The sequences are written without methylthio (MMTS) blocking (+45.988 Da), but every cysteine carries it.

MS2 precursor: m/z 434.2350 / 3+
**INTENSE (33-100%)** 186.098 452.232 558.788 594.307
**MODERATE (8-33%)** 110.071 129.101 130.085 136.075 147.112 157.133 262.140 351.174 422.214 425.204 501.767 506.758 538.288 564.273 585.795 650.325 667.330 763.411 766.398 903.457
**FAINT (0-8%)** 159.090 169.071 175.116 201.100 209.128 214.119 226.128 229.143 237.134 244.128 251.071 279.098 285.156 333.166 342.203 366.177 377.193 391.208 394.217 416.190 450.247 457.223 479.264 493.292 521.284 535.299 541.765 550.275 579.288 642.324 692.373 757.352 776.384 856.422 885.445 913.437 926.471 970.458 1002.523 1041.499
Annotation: 110.07 -> imm(H), 130.09 -> y1-NH3, 136.08 -> imm(Y), 147.11 -> y1, 157.13 -> a2, 214.12 -> NV internal, 237.13 -> VH internal, 244.13 -> y2-H2O, 262.14 -> y2, 279.10 -> YD internal, 285.16 -> ANV internal, 342.20 -> VEL internal, 366.18 -> HVE internal, 422.21 -> ANVH internal, 425.20 -> y3, 450.25 -> NVHV internal, 452.23 -> y7++, 479.26 -> HVEL internal, 501.77 -> y8++, 535.30 -> b5, 538.29 -> y4, 550.28 -> y9-NH3++, 558.79 -> y9++, 585.80 -> y10-NH3++, 594.31 -> y10++, 667.33 -> y5, 763.41 -> b7, 766.40 -> y6, 885.45 -> y7-H2O, 903.46 -> y7, 1002.52 -> y8
Ranking:
#1 LANVHVELYDK, almost certain
Modifications: none; Cleavages seen: 10 of 10; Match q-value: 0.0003; Protein match: Transthyretin-like family protein (HPBE_LOCUS9296, A0A183FP04); Location: 37-47; Protein's organism: Heligmosomoides polygyrus; Neutral mass: 1299.683 Da; Order not fixed by the main ion series: none

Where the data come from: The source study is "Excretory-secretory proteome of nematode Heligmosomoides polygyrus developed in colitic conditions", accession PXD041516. The sample derives from Heligmosomoides polygyrus bakeri. The sample: material: excretory-secretory products; time: L4 stage (6 days post infection). Digestion protease: trypsin. Tandem mass spectra were obtained on LTQ Orbitrap Elite.